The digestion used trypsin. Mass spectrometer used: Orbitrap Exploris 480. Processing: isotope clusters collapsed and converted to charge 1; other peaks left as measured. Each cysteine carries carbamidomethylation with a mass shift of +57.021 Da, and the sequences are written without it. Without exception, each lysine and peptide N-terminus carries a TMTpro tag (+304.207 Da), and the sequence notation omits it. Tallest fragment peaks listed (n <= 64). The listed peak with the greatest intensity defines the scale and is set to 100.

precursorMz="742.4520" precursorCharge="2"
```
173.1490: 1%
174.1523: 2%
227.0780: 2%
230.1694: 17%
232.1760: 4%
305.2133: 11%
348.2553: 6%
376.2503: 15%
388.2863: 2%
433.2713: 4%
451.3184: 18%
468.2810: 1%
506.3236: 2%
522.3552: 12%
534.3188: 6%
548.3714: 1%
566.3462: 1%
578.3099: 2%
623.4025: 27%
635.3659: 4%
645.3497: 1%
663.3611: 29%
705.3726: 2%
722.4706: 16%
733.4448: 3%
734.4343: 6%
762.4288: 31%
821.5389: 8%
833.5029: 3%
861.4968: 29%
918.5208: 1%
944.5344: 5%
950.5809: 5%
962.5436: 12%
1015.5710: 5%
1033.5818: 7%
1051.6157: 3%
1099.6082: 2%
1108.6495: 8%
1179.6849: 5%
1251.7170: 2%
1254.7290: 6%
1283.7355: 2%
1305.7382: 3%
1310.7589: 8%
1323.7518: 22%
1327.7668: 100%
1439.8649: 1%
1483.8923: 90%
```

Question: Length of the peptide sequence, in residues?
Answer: Residues: 9.

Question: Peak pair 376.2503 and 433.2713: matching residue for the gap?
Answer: Spacing 57.0210 -> glycine (G), residue mass 57.0215.

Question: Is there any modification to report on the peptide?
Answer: No, none.

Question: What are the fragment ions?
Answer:
451.32 y1 +K
522.36 y2 +A
623.40 y3 +T
722.47 y4 +V
821.54 y5 +V
950.58 y6 +E
1108.65 y8 +GT
376.25 b1 +A
433.27 b2 +G
534.32 b3 +T
663.36 b4 +E
762.43 b5 +V
861.50 b6 +V
962.54 b7 +T
1033.58 b8 +A
645.35 b4-H2O
944.53 b7-H2O
1015.57 b8-H2O
348.26 a1
506.32 a3
635.37 a4
734.43 a5
833.50 a6
733.44 p-H2O++
1483.89 p
305.21 intact tag

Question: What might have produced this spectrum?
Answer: AGTEVVTAK
Conf.: 0.99

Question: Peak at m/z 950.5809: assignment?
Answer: m/z 950.5809 is assigned as y6, that is, the last 6 residues (EVVTAK), charge 1+.